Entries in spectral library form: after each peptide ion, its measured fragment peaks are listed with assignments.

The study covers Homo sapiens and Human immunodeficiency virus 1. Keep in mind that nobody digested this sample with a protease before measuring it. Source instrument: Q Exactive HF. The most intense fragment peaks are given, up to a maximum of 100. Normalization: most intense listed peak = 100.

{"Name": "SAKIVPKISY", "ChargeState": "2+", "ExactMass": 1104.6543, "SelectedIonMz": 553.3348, "mzs": [84.04, 84.08, 86.10, 102.06, 104.07, 110.07, 120.08, 122.08, 129.10, 131.08, 136.08, 159.08, 165.05, 166.09, 171.11, 173.13, 182.08, 183.15, 185.09, 186.08, 197.17, 200.14, 201.12, 203.10, 204.09, 213.09, 217.08, 223.11, 226.12, 226.16, 231.10, 231.11, 235.14, 240.13, 243.13, 251.10, 269.11, 270.19, 277.12, 287.17, 295.13, 321.23, 325.22, 339.24, 341.25, 382.20, 382.24, 384.24, 386.24, 400.26, 426.27, 438.31, 448.80, 454.23, 471.33, 498.31, 499.32, 510.29, 525.34, 551.39, 581.35, 589.33, 607.34, 609.35, 629.28, 638.42, 679.49, 682.40, 692.38, 700.32, 706.41, 710.39, 724.47, 739.35, 758.39, 767.42, 775.42, 783.45, 793.43, 793.49, 809.56, 810.36, 811.44, 819.50, 819.54, 837.56, 903.50, 904.46, 912.49, 924.58, 930.57, 940.48, 942.60, 947.59, 957.43, 1087.65, 1105.54, 1105.66, 1122.57, 1468.62], "intensities": [11, 49, 39, 11, 5, 12, 36, 4, 100, 7, 13, 7, 4, 31, 6, 5, 19, 4, 6, 3, 4, 10, 8, 4, 3, 3, 13, 5, 6, 26, 7, 5, 3, 2, 3, 2, 35, 3, 24, 12, 3, 3, 5, 11, 4, 3, 10, 25, 6, 33, 8, 9, 3, 2, 4, 12, 31, 4, 4, 8, 2, 4, 65, 20, 14, 3, 2, 3, 10, 10, 39, 12, 8, 3, 3, 3, 15, 3, 16, 3, 7, 8, 9, 16, 13, 22, 6, 5, 4, 9, 5, 12, 5, 29, 7, 3, 6, 46, 3, 6], "ann": ["", "imm. K-NH3", "imm. L/I", "", "", "", "", "", "", "a2", "imm. Y", "b2", "", "", "", "", "y1", "", "", "", "", "", "", "", "", "", "", "", "", "", "", "", "", "", "", "y2-H2O", "y2", "", "", "b3", "", "", "int(VPK)", "int(PKI)", "int(KIV)", "y3", "b4-H2O", "", "", "b4", "int(PKIS)", "int(KIVP)", "", "", "a5", "", "b5", "y4", "", "", "", "y5-H2O", "y5", "", "", "", "", "", "", "", "y6", "", "b7", "", "", "", "", "", "", "", "a8", "", "", "y7", "b8-H2O", "b8", "", "", "", "b9", "y8-NH3", "", "", "y8", "", "", "", "p", "", ""]}
Probability correct: 0.99

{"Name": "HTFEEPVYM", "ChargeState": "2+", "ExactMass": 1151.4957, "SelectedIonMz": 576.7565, "mzs": [84.04, 84.08, 86.10, 88.04, 102.06, 104.05, 104.07, 110.07, 115.09, 119.05, 120.08, 122.08, 127.09, 129.10, 132.10, 133.03, 136.08, 141.10, 150.06, 165.05, 166.09, 169.10, 169.13, 173.09, 181.06, 181.10, 182.08, 186.12, 187.12, 197.13, 201.09, 203.10, 214.12, 219.11, 235.11, 235.14, 239.11, 243.13, 249.12, 265.12, 267.12, 276.17, 279.10, 283.13, 296.10, 309.16, 313.12, 318.12, 324.15, 355.07, 365.15, 377.18, 386.18, 391.12, 426.17, 481.20, 497.21, 502.32, 509.24, 512.27, 515.22, 554.26, 567.81, 570.30, 616.27, 619.29, 626.26, 630.42, 644.27, 655.31, 659.34, 660.34, 698.31, 739.35, 741.32, 756.36, 757.36, 760.40, 766.38, 774.37, 775.37, 794.38, 812.39, 817.26, 822.38, 840.39, 855.47, 920.42, 937.43, 938.43, 951.55, 974.53, 1002.53, 1003.45, 1020.54, 1022.59, 1047.48, 1122.57, 1133.62, 1151.63], "intensities": [4, 17, 28, 9, 5, 9, 6, 11, 2, 2, 16, 4, 4, 33, 4, 6, 100, 7, 21, 3, 4, 10, 4, 6, 3, 3, 8, 79, 2, 4, 2, 2, 19, 2, 1, 2, 8, 7, 2, 2, 2, 8, 3, 2, 5, 2, 40, 1, 2, 3, 2, 2, 1, 2, 2, 1, 2, 3, 1, 3, 5, 2, 1, 1, 2, 1, 6, 3, 36, 4, 3, 6, 2, 2, 7, 2, 3, 1, 1, 2, 4, 2, 8, 2, 9, 28, 2, 2, 2, 11, 3, 2, 5, 2, 5, 3, 3, 5, 26, 8], "ann": ["imm. E-H2O", "", "", "", "imm. E", "imm. M", "", "imm. H", "", "", "imm. F", "", "", "", "", "", "imm. Y", "", "y1", "", "", "", "", "", "", "", "", "", "", "", "", "", "", "", "", "", "b2", "", "", "", "", "", "", "", "", "", "y2", "", "", "", "", "", "b3", "", "", "", "b4-H2O", "", "y4", "", "b4", "", "", "", "a5", "", "b5-H2O", "", "b5", "", "", "", "", "", "b6", "", "", "", "", "", "", "", "a7", "", "b7-H2O", "b7", "", "", "", "", "", "", "", "b8", "", "", "", "", "", ""]}
Probability correct: 0.99

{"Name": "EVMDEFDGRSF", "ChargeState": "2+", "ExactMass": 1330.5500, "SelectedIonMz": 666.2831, "mzs": [102.05, 104.05, 110.07, 120.08, 122.08, 129.10, 130.06, 132.10, 136.08, 143.12, 145.10, 150.06, 155.12, 157.13, 159.09, 165.05, 166.09, 169.13, 171.11, 173.09, 173.13, 182.08, 183.11, 183.15, 184.07, 186.12, 191.12, 197.13, 201.07, 201.12, 207.13, 211.11, 217.08, 219.08, 219.11, 223.11, 227.10, 229.12, 245.08, 247.07, 249.12, 253.12, 267.13, 269.11, 272.16, 277.12, 281.15, 298.18, 299.24, 327.24, 340.19, 342.15, 355.20, 369.25, 376.12, 411.17, 411.26, 424.66, 429.18, 439.25, 440.32, 457.17, 463.25, 466.24, 467.21, 502.73, 516.72, 522.33, 538.32, 567.35, 581.27, 593.22, 638.42, 648.37, 648.41, 649.39, 728.34, 775.32, 779.30, 839.37, 848.32, 857.38, 866.33, 909.40, 912.48, 919.35, 937.36, 951.42, 954.39, 961.40, 972.40, 979.41, 1022.45, 1036.43, 1047.46, 1050.45, 1061.44, 1103.44, 1149.52, 1330.69], "intensities": [9, 47, 8, 43, 4, 29, 15, 5, 37, 13, 32, 3, 3, 3, 11, 12, 34, 4, 16, 20, 11, 39, 26, 5, 3, 4, 5, 5, 5, 100, 3, 17, 5, 5, 4, 3, 9, 43, 23, 33, 3, 12, 21, 3, 4, 4, 30, 3, 6, 4, 28, 11, 2, 6, 15, 7, 8, 4, 3, 89, 4, 15, 5, 57, 4, 3, 4, 4, 6, 3, 50, 8, 45, 6, 6, 16, 63, 4, 9, 9, 31, 46, 48, 4, 3, 10, 11, 10, 4, 17, 64, 37, 19, 3, 4, 97, 3, 62, 10, 12], "ann": ["a1", "imm. M", "", "imm. F", "", "", "", "", "", "", "", "", "", "", "", "", "y1", "", "", "", "", "", "", "", "", "", "", "", "", "a2", "", "b2-H2O", "int(DE-CO)", "int(MD-CO)", "", "", "", "b2", "int(DE)", "int(MD)", "int(EF-CO)", "y2", "", "", "", "int(EF)", "", "", "", "", "", "b3-H2O", "", "", "int(MDE)", "", "", "", "", "", "", "b4-H2O", "", "y4", "", "", "", "", "", "", "y5", "", "", "", "", "", "y6", "", "", "y7-H2O", "b7-H2O", "y7", "b7", "", "", "", "", "", "y8-H2O", "", "y8", "", "", "", "", "", "b9-H2O", "y9", "", ""]}
Probability correct: 0.99

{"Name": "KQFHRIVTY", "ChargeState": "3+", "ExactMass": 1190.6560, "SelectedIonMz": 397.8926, "mzs": [84.08, 86.10, 87.04, 91.05, 101.07, 101.11, 107.05, 110.07, 113.06, 119.05, 120.08, 123.04, 129.09, 129.10, 131.07, 136.08, 147.04, 165.05, 167.08, 173.13, 182.08, 185.17, 201.12, 205.10, 212.14, 213.16, 219.11, 222.12, 223.17, 237.12, 239.15, 240.13, 248.64, 257.16, 265.12, 283.13, 316.52, 319.67, 387.20, 405.25, 432.75, 441.24, 452.30, 483.29, 497.79, 506.32, 525.29, 541.29, 552.27, 554.32, 563.38, 569.29, 571.35, 589.36, 607.37, 625.39, 637.36, 651.38, 653.39, 663.34, 665.35, 680.36, 682.38, 697.39, 699.40, 710.41, 710.45, 726.44, 736.43, 753.45, 754.43, 764.42, 765.45, 781.45, 782.48, 793.45, 798.44, 798.51, 810.48, 838.47, 838.50, 847.46, 854.50, 864.48, 864.52, 881.55, 882.49, 883.52, 892.51, 909.54, 911.52, 949.54, 949.57, 965.57, 975.55, 982.59, 992.58, 1010.59, 1045.56, 1156.63], "intensities": [61, 7, 2, 5, 2, 2, 1, 5, 2, 8, 4, 5, 13, 21, 6, 100, 5, 59, 2, 2, 72, 2, 2, 1, 2, 1, 2, 3, 2, 4, 4, 11, 2, 2, 5, 18, 2, 1, 2, 2, 2, 3, 2, 1, 3, 2, 3, 1, 2, 2, 1, 3, 2, 3, 2, 4, 2, 3, 9, 2, 4, 40, 2, 19, 2, 3, 4, 3, 19, 3, 5, 1, 26, 7, 29, 39, 5, 3, 21, 1, 3, 4, 2, 9, 42, 41, 2, 3, 30, 41, 3, 3, 2, 9, 29, 10, 23, 22, 2, 3], "ann": ["imm. K-NH3", "imm. L/I", "", "", "imm. Q", "a1", "", "imm. H", "", "", "b2-H2O++", "", "", "", "", "imm. Y", "", "", "", "int(VT-CO)", "y1", "int(IV-CO)", "int(VT)", "", "", "int(IV)", "", "", "", "", "b2-H2O", "b2-NH3", "", "b2", "y2-H2O", "y2", "", "", "b3-NH3", "", "", "int(FHR)", "", "", "", "int(HRIV)", "", "b4", "", "int(FHRI)", "", "int(QFHR)", "", "", "", "", "", "y5", "", "", "", "b5-NH3", "", "b5", "", "", "", "", "", "", "", "", "", "", "", "b6-NH3", "", "", "b6", "", "", "", "", "", "", "a7", "", "", "b7-NH3", "b7", "", "", "", "", "", "a8", "b8-H2O", "b8", "y8-H2O", ""]}
Probability correct: 0.99

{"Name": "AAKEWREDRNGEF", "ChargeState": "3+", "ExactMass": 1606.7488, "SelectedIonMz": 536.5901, "mzs": [115.09, 120.08, 123.12, 129.10, 136.08, 140.12, 143.08, 143.12, 150.06, 166.09, 173.13, 175.12, 200.14, 209.10, 222.10, 226.16, 240.13, 259.12, 261.09, 271.18, 284.19, 382.21, 400.22, 407.14, 528.33, 568.36, 622.30, 632.38, 659.81, 661.30, 666.33, 728.43, 737.32, 768.46, 794.48, 844.39, 850.54, 862.43, 866.36, 871.53, 873.40, 944.43, 968.57, 1043.47, 1061.48, 1070.53, 1071.63, 1172.51, 1190.52, 1208.55, 1283.58, 1300.60, 1301.59, 1318.61, 1319.57, 1337.59, 1371.64, 1389.65, 1414.68, 1425.65, 1442.68, 1448.66, 1460.69, 1465.68, 1519.70, 1536.72, 1589.74, 1607.76], "intensities": [12, 9, 2, 41, 6, 1, 5, 1, 2, 5, 2, 1, 3, 1, 1, 1, 1, 1, 2, 1, 1, 1, 3, 1, 1, 13, 4, 1, 3, 1, 1, 2, 2, 33, 1, 1, 1, 1, 1, 13, 3, 3, 3, 1, 3, 2, 26, 2, 5, 42, 4, 5, 2, 1, 7, 64, 5, 4, 2, 2, 12, 26, 11, 100, 2, 51, 3, 79], "ann": ["a2", "imm. F", "", "", "", "", "b2", "", "", "y1", "", "", "int(AK)", "", "", "", "", "", "", "b3", "", "b4-H2O", "b4", "", "", "", "y5", "", "", "", "", "", "y6", "", "", "", "", "", "y7", "", "", "", "", "", "", "", "", "", "", "y9", "", "", "", "", "y10-H2O", "y10", "", "", "a12", "b12-NH3", "b12", "y11-NH3", "", "y11", "y12-NH3", "y12", "", "p"]}
Probability correct: 0.99